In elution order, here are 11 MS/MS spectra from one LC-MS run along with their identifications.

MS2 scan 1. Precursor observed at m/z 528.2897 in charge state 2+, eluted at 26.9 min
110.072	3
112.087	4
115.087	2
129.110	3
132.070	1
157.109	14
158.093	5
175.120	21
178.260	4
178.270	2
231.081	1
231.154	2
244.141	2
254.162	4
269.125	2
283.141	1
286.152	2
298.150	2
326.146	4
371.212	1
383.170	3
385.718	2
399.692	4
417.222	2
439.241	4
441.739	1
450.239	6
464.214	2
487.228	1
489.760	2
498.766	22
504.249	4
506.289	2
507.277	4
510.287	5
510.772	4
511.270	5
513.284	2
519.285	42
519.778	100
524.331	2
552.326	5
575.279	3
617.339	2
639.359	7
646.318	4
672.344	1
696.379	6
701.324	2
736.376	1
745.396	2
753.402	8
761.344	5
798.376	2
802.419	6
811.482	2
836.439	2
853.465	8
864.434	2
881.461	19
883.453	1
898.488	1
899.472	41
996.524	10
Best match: RPGQLSGGQR (confidence 0.99)
Assignments: 175.12 is y1 | 417.22 is y4 | 504.25 is y5 | 617.34 is y6 | 745.40 is y7 | 802.42 is y8 | 899.47 is y9 | 450.24 is y9^2 | 254.16 is b2 | 439.24 is b4 | 552.33 is b5 | 639.36 is b6 | 696.38 is b7 | 753.40 is b8 | 881.46 is b9 | 157.11 is y1-18 | 158.09 is y1-17 | 286.15 is y2-17 | 487.23 is y5-17 | 736.38 is b8-17 | 864.43 is b9-17 | 524.33 is a5 | 853.47 is a9 | 519.29 is p-18^2 | 519.78 is p-17^2 | 283.14 is internal PGQ | 112.09 is imm. R-17

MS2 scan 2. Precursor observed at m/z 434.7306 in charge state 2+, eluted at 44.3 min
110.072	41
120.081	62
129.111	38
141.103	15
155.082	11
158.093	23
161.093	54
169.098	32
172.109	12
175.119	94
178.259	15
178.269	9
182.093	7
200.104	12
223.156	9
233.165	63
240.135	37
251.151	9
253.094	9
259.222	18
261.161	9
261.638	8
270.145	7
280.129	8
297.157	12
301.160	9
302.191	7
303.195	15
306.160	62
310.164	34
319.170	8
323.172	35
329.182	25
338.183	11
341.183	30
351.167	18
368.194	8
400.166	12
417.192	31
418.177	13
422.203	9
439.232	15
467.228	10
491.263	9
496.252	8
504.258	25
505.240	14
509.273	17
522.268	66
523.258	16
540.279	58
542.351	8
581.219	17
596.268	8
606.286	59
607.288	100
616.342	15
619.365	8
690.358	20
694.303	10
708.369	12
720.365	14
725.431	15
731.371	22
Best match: QAPAATPAAA (confidence 0.90)
Assignments: 161.09 is y2 | 329.18 is y4 | 200.10 is b2 | 297.16 is b3 | 368.19 is b4 | 439.23 is b5 | 540.28 is b6 | 708.37 is b8 | 182.09 is b2-18 | 280.13 is b3-17 | 351.17 is b4-17 | 422.20 is b5-17 | 522.27 is b6-18 | 523.26 is b6-17 | 690.36 is b8-18 | 172.11 is a2 | 240.14 is internal APA | 270.15 is internal ATP | 341.18 is internal PAAT | 509.27 is internal PAATPA

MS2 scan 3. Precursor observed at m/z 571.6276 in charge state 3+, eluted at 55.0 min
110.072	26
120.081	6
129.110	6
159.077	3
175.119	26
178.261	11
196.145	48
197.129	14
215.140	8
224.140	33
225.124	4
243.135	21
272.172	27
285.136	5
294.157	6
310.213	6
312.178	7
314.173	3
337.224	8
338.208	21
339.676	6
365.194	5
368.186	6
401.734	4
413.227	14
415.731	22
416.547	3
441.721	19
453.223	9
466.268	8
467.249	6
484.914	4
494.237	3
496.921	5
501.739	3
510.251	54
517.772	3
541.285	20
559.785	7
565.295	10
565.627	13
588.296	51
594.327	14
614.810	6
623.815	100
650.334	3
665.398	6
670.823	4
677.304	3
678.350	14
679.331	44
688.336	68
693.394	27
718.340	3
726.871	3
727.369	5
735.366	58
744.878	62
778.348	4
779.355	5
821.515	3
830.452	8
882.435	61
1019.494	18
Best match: [Gln->pyro-Glu]-QLLEAGVHFGHQTHR (confidence 0.99)
Assignments: 175.12 is y1 | 312.18 is y2 | 413.23 is y3 | 541.29 is y4 | 678.35 is y5 | 339.68 is y5^2 | 735.37 is y6 | 368.19 is y6^2 | 882.44 is y7 | 441.72 is y7^2 | 1019.49 is y8 | 510.25 is y8^2 | 559.79 is y9^2 | 588.30 is y10^2 | 623.82 is y11^2 | 688.34 is y12^2 | 744.88 is y13^2 | 496.92 is y13^3 | 225.12 is b2 | 338.21 is b3 | 467.25 is b4 | 718.34 is y6-17 | 501.74 is y8-17^2 | 614.81 is y11-18^2 | 679.33 is y12-18^2 | 197.13 is a2 | 310.21 is a3 | 565.63 is p-18^3 | 215.14 is internal LE-28 | 243.14 is internal LE | 285.14 is internal HF | 294.16 is internal GVH | 314.17 is internal LEA | 365.19 is internal AGVH | 110.07 is imm. H | 120.08 is imm. F

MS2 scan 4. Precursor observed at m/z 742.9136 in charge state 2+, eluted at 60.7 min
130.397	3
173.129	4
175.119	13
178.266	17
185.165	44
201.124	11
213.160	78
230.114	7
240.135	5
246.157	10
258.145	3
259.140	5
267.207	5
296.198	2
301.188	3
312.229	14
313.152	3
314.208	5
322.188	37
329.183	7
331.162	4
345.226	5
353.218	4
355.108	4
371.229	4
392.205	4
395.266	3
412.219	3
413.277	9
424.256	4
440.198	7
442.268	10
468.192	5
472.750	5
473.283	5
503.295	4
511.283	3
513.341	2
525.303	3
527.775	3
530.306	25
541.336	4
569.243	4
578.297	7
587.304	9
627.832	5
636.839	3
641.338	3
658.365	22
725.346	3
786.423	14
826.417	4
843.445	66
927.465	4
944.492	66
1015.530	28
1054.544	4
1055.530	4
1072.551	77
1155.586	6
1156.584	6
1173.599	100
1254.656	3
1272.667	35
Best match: VLVTGATGQQGGAVAR (confidence 0.99)
Assignments: 175.12 is y1 | 246.16 is y2 | 345.23 is y3 | 473.28 is y5 | 530.31 is y6 | 658.37 is y7 | 786.42 is y8 | 843.45 is y9 | 944.49 is y10 | 472.75 is y10^2 | 1015.53 is y11 | 1072.55 is y12 | 1173.60 is y13 | 587.30 is y13^2 | 1272.67 is y14 | 636.84 is y14^2 | 213.16 is b2 | 312.23 is b3 | 413.28 is b4 | 541.34 is b6 | 641.34 is y7-17 | 826.42 is y9-17 | 927.47 is y10-17 | 1054.54 is y12-18 | 1055.53 is y12-17 | 527.78 is y12-18^2 | 1155.59 is y13-18 | 578.30 is y13-18^2 | 1254.66 is y14-18 | 627.83 is y14-18^2 | 395.27 is b4-18 | 185.17 is a2 | 513.34 is a6 | 173.13 is internal VT-28 | 201.12 is internal VT | 230.11 is internal TGA | 240.14 is internal VTG-18 | 258.15 is internal VTG | 296.20 is internal LVT-18 | 314.21 is internal LVT | 329.18 is internal VTGA | 331.16 is internal TGAT | 371.23 is internal LVTG | 1156.58 is y13-18 13C

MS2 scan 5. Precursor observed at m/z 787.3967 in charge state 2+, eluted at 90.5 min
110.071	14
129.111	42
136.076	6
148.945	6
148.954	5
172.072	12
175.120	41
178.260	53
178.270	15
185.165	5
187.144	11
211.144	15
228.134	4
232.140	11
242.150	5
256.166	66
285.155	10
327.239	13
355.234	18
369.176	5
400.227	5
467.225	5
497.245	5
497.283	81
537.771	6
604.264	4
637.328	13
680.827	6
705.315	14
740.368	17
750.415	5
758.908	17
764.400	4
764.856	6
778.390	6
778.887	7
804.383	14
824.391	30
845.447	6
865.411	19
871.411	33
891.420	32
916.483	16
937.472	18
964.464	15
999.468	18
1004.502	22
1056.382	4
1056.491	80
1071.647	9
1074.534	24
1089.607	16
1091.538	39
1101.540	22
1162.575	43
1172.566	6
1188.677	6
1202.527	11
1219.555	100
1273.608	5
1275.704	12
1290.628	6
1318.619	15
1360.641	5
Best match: AALVYGQMNEPPGAR (confidence 0.99)
Assignments: 175.12 is y1 | 400.23 is y4 | 497.28 is y5 | 740.37 is y7 | 871.41 is y8 | 999.47 is y9 | 1056.49 is y10 | 1219.56 is y11 | 1318.62 is y12 | 256.17 is b3 | 355.23 is b4 | 1202.53 is y11-17 | 327.24 is a4 | 778.39 is p-18^2 | 778.89 is p-17^2 | 136.08 is imm. Y

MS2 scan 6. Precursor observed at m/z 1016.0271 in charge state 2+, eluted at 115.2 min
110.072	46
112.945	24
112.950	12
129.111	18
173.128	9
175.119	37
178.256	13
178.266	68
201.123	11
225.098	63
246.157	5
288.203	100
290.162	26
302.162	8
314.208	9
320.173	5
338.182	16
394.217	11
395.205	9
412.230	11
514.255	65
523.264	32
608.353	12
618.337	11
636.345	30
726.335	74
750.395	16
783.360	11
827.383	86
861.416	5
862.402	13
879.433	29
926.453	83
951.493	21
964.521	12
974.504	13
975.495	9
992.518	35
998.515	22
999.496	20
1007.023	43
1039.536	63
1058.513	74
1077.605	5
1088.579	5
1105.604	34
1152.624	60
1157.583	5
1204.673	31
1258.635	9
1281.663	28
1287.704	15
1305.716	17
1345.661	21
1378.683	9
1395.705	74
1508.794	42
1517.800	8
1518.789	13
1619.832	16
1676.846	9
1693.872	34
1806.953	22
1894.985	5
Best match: HSLGQLNELIVTPDMHAR (confidence 0.99)
Assignments: 175.12 is y1 | 246.16 is y2 | 514.26 is y4 | 726.34 is y6 | 827.38 is y7 | 926.45 is y8 | 1039.54 is y9 | 1152.62 is y10 | 1281.66 is y11 | 1395.71 is y12 | 1508.79 is y13 | 1693.87 is y15 | 1806.95 is y16 | 225.10 is b2 | 338.18 is b3 | 395.21 is b4 | 523.26 is b5 | 636.35 is b6 | 750.40 is b7 | 879.43 is b8 | 992.52 is b9 | 1105.60 is b10 | 1204.67 is b11 | 1305.72 is b12 | 1517.80 is b14 | 1378.68 is y12-17 | 1619.83 is y14-17 | 1676.85 is y15-17 | 320.17 is b3-18 | 618.34 is b6-18 | 861.42 is b8-18 | 862.40 is b8-17 | 974.50 is b9-18 | 975.50 is b9-17 | 1088.58 is b10-17 | 1287.70 is b12-18 | 608.35 is a6 | 964.52 is a9 | 1077.61 is a10 | 1007.02 is p-18^2 | 173.13 is internal SL-28 | 201.12 is internal SL | 314.21 is internal IVT | 110.07 is imm. H

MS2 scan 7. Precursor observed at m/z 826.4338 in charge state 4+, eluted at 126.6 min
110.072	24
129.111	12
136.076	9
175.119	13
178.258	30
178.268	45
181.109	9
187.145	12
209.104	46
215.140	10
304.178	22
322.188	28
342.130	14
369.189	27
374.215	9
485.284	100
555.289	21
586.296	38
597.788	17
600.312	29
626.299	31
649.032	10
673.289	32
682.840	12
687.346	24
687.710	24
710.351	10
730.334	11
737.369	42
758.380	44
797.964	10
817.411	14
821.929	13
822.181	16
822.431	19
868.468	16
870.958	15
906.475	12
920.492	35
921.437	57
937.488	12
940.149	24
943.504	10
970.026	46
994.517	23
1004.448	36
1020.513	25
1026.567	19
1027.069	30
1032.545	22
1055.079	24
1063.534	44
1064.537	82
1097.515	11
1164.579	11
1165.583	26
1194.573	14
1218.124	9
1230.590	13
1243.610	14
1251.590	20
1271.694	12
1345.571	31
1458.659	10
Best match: HAIHQILEGEDDRLIVVIGPC[Carbamidomethyl]SIHDPAAAR (confidence 0.99)
Assignments: 175.12 is y1 | 485.28 is y5 | 600.31 is y6 | 737.37 is y7 | 369.19 is y7^2 | 937.49 is y9 | 1097.52 is y10 | 1194.57 is y11 | 597.79 is y11^2 | 1251.59 is y12 | 626.30 is y12^2 | 682.84 is y13^2 | 649.03 is y18^3 | 994.52 is y27^3 | 209.10 is b2 | 322.19 is b3 | 1243.61 is b11 | 870.96 is b15^2 | 920.49 is b16^2 | 970.03 is b17^2 | 1026.57 is b18^2 | 1055.08 is b19^2 | 940.15 is b25^3 | 304.18 is b3-18 | 1218.12 is b22-18^2 | 181.11 is a2 | 821.93 is p-18^4 | 822.18 is p-17^4 | 110.07 is imm. H | 822.43 is p-17^4 13C | 1027.07 is b18^2 13C

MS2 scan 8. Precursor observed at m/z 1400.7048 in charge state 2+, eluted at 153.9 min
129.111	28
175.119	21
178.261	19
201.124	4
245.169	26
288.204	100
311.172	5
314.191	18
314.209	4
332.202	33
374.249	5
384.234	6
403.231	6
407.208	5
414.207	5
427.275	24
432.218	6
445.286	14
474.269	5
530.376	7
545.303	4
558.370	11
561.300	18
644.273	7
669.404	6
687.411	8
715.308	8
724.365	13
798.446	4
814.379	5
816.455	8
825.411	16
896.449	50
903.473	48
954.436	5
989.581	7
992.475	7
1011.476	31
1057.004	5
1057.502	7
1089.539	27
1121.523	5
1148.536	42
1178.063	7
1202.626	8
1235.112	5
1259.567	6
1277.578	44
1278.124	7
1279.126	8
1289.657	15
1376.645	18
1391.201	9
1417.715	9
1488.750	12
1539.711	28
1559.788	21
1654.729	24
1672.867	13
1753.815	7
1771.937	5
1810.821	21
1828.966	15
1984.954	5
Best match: GTPVNM[Oxidation]GEAVGVIAAQSIGEPGTQLTMR (confidence 0.90)
Assignments: 175.12 is y1 | 407.21 is y3 | 903.47 is y8 | 1089.54 is y10 | 1202.63 is y11 | 1289.66 is y12 | 1417.72 is y13 | 1488.75 is y14 | 1559.79 is y15 | 1672.87 is y16 | 1771.94 is y17 | 1828.97 is y18 | 954.44 is b10-18 | 311.17 is internal PVN | 644.27 is internal PVNM[Oxidation]GE

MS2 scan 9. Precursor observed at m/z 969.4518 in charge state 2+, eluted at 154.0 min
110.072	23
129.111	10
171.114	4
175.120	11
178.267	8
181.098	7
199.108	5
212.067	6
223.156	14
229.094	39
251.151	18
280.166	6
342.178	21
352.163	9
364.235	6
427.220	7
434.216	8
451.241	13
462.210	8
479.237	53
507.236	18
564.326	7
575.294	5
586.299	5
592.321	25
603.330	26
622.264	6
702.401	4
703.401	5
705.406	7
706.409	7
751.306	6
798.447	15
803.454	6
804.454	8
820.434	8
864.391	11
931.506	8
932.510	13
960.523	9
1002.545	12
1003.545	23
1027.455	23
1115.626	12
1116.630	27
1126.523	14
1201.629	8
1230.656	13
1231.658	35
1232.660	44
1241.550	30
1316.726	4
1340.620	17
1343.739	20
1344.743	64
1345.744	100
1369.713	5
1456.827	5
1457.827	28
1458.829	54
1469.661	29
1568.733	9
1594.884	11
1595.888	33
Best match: GNPTVEVDVYLEDGSMGR (confidence 0.99)
Assignments: 175.12 is y1 | 507.24 is y5 | 622.26 is y6 | 751.31 is y7 | 864.39 is y8 | 1027.46 is y9 | 1126.52 is y10 | 1241.55 is y11 | 1340.62 is y12 | 1469.66 is y13 | 1568.73 is y14 | 352.16 is b4-18

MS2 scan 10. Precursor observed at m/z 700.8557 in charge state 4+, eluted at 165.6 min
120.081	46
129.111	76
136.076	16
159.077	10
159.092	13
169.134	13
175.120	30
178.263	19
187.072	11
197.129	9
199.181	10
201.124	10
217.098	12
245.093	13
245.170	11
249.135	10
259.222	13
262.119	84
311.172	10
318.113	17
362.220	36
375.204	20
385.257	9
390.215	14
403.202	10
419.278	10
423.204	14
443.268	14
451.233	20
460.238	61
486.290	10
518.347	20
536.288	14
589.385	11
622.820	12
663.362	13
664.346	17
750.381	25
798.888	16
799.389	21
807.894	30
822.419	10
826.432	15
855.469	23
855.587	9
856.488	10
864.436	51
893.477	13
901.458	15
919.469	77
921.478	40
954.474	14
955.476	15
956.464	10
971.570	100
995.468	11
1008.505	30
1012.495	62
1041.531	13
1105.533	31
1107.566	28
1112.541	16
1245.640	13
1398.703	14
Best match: GTPVNMGEAVGVIAAQSIGEPGTQLTM[Oxidation]R (confidence 0.90)
Assignments: 175.12 is y1 | 423.20 is y3 | 536.29 is y4 | 664.35 is y5 | 822.42 is y7 | 919.47 is y8 | 460.24 is y8^2 | 1105.53 is y10 | 159.08 is b2 | 1112.54 is b12 | 403.20 is y7-17^2 | 855.47 is y8-64 | 901.46 is y8-18 | 1041.53 is y10-64 | 451.23 is b5-18 | 995.47 is b11-18 | 311.17 is internal PVN | 318.11 is internal MGE
Probably mixed in: FNIIDTPGHVDFTIEVER (3+), giving 262.12 is b2 | 375.20 is b3 | 893.48 is y7 | 1008.51 is y8 | 1107.57 is y9 | 1398.70 is y12

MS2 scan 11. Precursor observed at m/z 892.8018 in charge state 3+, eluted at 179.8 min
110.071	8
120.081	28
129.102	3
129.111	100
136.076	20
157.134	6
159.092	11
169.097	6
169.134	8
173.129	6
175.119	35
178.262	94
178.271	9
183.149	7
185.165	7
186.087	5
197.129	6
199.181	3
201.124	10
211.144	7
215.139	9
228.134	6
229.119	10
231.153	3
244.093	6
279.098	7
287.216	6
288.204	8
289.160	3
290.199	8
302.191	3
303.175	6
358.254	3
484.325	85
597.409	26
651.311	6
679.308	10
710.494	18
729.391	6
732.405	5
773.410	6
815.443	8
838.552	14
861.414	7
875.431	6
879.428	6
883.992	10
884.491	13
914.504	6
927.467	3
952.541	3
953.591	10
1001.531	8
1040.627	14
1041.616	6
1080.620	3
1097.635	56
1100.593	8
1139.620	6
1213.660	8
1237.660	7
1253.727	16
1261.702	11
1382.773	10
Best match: YDFGPVTVQSTVEGVGSDQLLPLVR (confidence 0.99)
Assignments: 175.12 is y1 | 484.33 is y4 | 597.41 is y5 | 710.49 is y6 | 838.55 is y7 | 1097.64 is y10 | 1253.73 is y12 | 1382.77 is y13 | 279.10 is b2 | 679.31 is b6 | 879.43 is b8 | 861.41 is b8-18 | 651.31 is a6 | 169.13 is internal PV-28 | 173.13 is internal VT-28 | 183.15 is internal LP-28 | 197.13 is internal PV | 201.12 is internal VT | 211.14 is internal LP | 228.13 is internal VQ | 229.12 is internal VE | 244.09 is internal DQ | 120.08 is imm. F | 136.08 is imm. Y

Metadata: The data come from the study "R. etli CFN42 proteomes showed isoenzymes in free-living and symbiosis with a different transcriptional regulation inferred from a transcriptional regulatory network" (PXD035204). Taxon: Rhizobium etli CFN 42. The sample: strain: CFN42; material: free-living cells; setting: free-living culture; time: 6 h growth; medium: minimal medium with ammonium chloride and succinate. Digestion: trypsin. Fragmentation by HCD; spectra measured on LTQ.